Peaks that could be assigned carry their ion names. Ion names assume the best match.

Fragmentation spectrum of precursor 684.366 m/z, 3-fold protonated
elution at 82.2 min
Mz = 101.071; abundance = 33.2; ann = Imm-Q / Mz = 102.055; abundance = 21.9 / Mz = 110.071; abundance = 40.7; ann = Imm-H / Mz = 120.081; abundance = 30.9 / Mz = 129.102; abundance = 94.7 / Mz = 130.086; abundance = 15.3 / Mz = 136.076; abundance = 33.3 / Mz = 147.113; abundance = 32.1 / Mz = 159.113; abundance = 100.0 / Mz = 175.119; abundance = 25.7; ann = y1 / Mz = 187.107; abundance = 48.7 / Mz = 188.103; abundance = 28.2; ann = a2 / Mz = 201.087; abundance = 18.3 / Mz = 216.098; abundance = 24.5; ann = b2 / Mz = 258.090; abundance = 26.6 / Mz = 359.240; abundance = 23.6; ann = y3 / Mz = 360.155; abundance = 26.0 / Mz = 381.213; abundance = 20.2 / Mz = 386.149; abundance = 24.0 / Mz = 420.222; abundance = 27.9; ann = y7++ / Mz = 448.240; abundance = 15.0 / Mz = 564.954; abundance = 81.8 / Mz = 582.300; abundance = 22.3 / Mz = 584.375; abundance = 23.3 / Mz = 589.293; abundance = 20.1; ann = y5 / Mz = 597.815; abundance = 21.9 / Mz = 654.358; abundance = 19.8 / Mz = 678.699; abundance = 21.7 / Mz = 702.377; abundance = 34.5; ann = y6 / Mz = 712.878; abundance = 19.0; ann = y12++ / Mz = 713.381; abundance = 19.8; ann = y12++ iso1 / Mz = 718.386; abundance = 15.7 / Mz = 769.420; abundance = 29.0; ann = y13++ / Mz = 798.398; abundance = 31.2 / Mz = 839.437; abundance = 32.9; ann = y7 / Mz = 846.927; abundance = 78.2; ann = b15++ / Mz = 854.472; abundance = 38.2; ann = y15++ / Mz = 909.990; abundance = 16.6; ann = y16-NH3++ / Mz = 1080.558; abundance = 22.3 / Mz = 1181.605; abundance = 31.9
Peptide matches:
- NTQGILKDTQLHLDDAIR, probability 0.50
- NTQGILKDTQIHLDDALR, probability 0.50
These differ only by I and L, which have the same mass.

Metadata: Taxonomy: Homo sapiens. The enzyme used for digestion was trypsin. Fragmentation used: HCD.